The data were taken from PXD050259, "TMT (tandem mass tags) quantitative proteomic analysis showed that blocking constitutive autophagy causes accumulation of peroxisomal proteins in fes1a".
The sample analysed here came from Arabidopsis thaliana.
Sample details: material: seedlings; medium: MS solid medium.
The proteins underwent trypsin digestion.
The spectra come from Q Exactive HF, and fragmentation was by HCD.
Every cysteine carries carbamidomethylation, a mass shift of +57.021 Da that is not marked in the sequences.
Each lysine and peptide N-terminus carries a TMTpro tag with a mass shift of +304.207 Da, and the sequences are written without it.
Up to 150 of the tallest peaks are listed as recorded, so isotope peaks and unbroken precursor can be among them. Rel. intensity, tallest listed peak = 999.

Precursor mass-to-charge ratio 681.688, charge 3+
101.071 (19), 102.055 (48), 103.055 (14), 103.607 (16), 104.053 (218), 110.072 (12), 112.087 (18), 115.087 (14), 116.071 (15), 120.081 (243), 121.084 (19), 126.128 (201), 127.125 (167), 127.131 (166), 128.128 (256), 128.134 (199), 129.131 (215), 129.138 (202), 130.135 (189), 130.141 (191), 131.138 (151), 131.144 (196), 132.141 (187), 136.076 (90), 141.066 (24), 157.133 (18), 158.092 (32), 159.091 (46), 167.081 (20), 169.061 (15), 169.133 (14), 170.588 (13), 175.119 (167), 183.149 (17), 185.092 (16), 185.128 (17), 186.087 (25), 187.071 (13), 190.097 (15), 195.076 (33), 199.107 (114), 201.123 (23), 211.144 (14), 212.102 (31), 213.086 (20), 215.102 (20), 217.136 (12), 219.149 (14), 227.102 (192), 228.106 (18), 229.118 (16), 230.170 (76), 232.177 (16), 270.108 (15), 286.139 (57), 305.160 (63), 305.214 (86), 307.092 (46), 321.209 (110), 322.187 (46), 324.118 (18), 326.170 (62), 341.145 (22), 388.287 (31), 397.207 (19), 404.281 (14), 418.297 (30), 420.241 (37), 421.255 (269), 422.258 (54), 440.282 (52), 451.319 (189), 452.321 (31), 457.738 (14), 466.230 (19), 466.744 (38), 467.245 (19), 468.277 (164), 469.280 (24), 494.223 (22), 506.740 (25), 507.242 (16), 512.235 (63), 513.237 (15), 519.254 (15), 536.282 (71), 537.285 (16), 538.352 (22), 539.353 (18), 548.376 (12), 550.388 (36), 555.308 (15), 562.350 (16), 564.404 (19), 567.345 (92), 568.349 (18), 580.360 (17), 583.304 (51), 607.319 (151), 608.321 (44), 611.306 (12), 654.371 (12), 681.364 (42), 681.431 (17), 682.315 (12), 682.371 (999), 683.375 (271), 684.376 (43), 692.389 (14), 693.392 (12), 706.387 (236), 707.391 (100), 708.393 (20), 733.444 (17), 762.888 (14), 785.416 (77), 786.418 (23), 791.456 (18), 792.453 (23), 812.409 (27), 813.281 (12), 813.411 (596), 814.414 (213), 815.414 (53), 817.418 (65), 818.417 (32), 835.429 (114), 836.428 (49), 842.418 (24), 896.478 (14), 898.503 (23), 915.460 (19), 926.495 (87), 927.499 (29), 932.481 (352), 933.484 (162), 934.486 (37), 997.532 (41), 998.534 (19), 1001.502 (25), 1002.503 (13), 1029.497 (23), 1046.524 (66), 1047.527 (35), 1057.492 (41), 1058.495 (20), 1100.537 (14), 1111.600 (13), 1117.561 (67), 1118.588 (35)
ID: YVDMIANPEVADVFR 99%
Modified residues: only the fixed ones
Elemental formula: C86[13C]7H144N20[15N]2O27S
Intensity explained: 72%
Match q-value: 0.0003
Neutral mass: 2042.042 Da
Order taken from the database: D3-M4
Fragment ions: 102.055 -> imm(E), 104.053 -> imm(M), 112.087 -> imm(R-NH3), 120.081 -> imm(F), 121.084 -> imm(F) 13C, 126.128 -> reporter ion, 127.125 -> reporter ion, 127.131 -> reporter ion, 128.128 -> reporter ion, 128.134 -> reporter ion, 129.131 -> reporter ion, 129.138 -> reporter ion, 130.135 -> reporter ion, 130.141 -> reporter ion, 131.138 -> reporter ion, 131.144 -> reporter ion, 132.141 -> reporter ion, 136.076 -> imm(Y), 157.133 -> int. IA-CO, 158.092 -> y1-NH3, 175.119 -> y1, 185.128 -> int. IA, 186.087 -> int. AN, 187.071 -> int. AD, 199.107 -> int. PE-CO, 201.123 -> int. EV-CO, 212.102 -> int. NP, 215.102 -> int. VD, 227.102 -> int. PE, 228.106 -> int. PE 13C, 229.118 -> int. EV, 286.139 -> int. VAD, 305.160 -> y2-NH3, 305.214 -> tag ion, 322.187 -> y2, 326.170 -> int. PEV, 341.145 -> int. NPE, 397.207 -> int. PEVA, 421.255 -> y3, 422.258 -> y3 13C, 440.282 -> a1, 457.738 -> y8-H2O²⁺, 466.744 -> y8²⁺, 467.245 -> y8²⁺ 13C, 468.277 -> b1, 469.280 -> b1 13C, 512.235 -> int. PEVAD, 513.237 -> int. PEVAD 13C, 519.254 -> y4-NH3, 536.282 -> y4, 537.285 -> y4 13C, 567.345 -> b2, 568.349 -> b2 13C, 607.319 -> y5, 608.321 -> y5 13C, 611.306 -> int. PEVADV, 654.371 -> a3, 706.387 -> y6, 707.391 -> y6 13C, 708.393 -> y6 13C2, 785.416 -> a4, 786.418 -> a4 13C, 813.411 -> b4, 814.414 -> b4 13C, 815.414 -> b4 13C2, 817.418 -> y7-H2O, 818.417 -> y7-H2O 13C, 835.429 -> y7, 836.428 -> y7 13C, 898.503 -> a5, 915.460 -> y8-NH3, 926.495 -> b5, 927.499 -> b5 13C, 932.481 -> y8, 933.484 -> y8 13C, 934.486 -> y8 13C2, 997.532 -> b6, 998.534 -> b6 13C, 1029.497 -> y9-NH3, 1046.524 -> y9, 1047.527 -> y9 13C, 1100.537 -> y10-NH3, 1117.561 -> y10